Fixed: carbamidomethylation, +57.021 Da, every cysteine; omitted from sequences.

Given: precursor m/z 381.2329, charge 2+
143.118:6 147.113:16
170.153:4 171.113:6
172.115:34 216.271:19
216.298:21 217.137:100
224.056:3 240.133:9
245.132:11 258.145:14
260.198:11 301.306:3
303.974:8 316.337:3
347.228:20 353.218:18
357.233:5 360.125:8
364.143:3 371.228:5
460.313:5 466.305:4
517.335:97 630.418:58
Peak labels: [(217.137, "a2"), (517.335, "y5"), (630.418, "y6"), (347.228, "y3"), (147.113, "y1"), (258.145, "int(GIS)"), (245.132, "b2"), (260.198, "y2"), (240.133, "int(GIS-H2O)"), (143.118, "int(LG-CO)"), (171.113, "int(LG)"), (371.228, "int(LGIS)"), (460.313, "y4")]
ID: MLGISIK
Certainty: almost certain
Mods: none | Elemental formula: C34H64N8O9S | Monoisotopic mass: 760.4517 Da | Intensity explained: 73% | Bonds covered: 6 of 6 | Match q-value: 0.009 | Protein's organism: Bos taurus

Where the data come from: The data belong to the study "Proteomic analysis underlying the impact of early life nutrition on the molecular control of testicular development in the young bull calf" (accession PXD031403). This sample is of Bos taurus origin. Sample conditions: material: testes parenchyma. Digestion protease: trypsin. The mass spectrometer used was Q Exactive, with HCD as the fragmentation method.